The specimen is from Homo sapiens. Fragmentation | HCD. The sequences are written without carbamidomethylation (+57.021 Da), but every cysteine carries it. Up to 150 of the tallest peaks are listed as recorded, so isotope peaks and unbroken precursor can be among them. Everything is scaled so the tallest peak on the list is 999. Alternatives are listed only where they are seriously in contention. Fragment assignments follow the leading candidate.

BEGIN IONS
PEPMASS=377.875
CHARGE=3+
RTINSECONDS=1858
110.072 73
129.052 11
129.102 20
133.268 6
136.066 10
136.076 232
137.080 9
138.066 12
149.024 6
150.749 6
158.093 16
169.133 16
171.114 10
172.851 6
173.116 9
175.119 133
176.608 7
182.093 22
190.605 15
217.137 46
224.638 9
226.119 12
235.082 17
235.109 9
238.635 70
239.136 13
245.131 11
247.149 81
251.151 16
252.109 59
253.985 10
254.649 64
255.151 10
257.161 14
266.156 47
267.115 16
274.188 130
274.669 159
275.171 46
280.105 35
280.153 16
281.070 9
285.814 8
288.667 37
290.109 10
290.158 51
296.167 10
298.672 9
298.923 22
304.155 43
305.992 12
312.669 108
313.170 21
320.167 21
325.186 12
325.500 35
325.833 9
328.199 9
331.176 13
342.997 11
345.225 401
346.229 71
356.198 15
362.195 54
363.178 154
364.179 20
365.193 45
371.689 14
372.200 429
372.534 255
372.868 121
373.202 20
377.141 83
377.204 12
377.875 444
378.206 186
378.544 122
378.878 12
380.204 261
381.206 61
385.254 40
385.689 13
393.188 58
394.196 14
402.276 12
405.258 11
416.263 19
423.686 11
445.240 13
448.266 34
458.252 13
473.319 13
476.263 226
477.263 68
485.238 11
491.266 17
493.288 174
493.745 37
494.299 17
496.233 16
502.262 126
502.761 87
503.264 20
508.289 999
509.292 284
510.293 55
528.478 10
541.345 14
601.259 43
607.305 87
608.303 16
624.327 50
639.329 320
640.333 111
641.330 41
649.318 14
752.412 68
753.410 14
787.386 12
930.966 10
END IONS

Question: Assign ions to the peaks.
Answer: {"110.072": "imm. H", "136.076": "imm. Y", "137.080": "imm. Y M+1", "158.093": "y1-NH3", "171.114": "int. AV", "173.116": "y3^2+", "175.119": "y1", "182.093": "b3-NH3^2+", "190.605": "b3^2+", "217.137": "int. LM-CO", "226.119": "b2-NH3", "235.109": "int. YA", "238.635": "b4-NH3^2+", "239.136": "b4-NH3^2+ M+1", "245.131": "int. LM", "247.149": "b4^2+", "251.151": "int. HL", "252.109": "int. NH", "254.649": "y4^2+", "255.151": "y4^2+ M+1", "257.161": "y2-NH3", "274.188": "y2", "304.155": "b5-NH3^2+", "312.669": "b5^2+", "313.170": "b5^2+ M+1", "320.167": "y5^2+", "328.199": "y3-NH3", "345.225": "y3", "346.229": "y3 M+1", "362.195": "b3-H2O", "363.178": "b3-NH3", "364.179": "b3-NH3 M+1", "365.193": "int. NHL", "372.200": "parent-NH3^3+", "372.534": "parent-NH3^3+ M+1", "372.868": "parent-NH3^3+ M+2", "373.202": "parent-NH3^3+ M+3", "377.875": "parent^3+", "378.206": "parent^3+ M+1", "378.544": "parent^3+ M+2", "378.878": "parent^3+ M+3", "380.204": "b3", "381.206": "b3 M+1", "385.689": "b6-NH3^2+", "445.240": "y7^2+", "476.263": "b4-NH3", "477.263": "b4-NH3 M+1", "491.266": "y4-NH3", "493.288": "b4", "493.745": "y8-NH3^2+", "496.233": "int. NHLM", "502.262": "y8^2+", "502.761": "y8^2+ M+1", "503.264": "y8^2+ M+2", "508.289": "y4", "509.292": "y4 M+1", "510.293": "y4 M+2", "607.305": "b5-NH3", "608.303": "b5-NH3 M+1", "624.327": "b5", "639.329": "y5", "640.333": "y5 M+1", "641.330": "y5 M+2", "752.412": "y6", "753.410": "y6 M+1", "787.386": "b6"}

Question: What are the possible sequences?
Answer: KNHLMYAVR (near certain)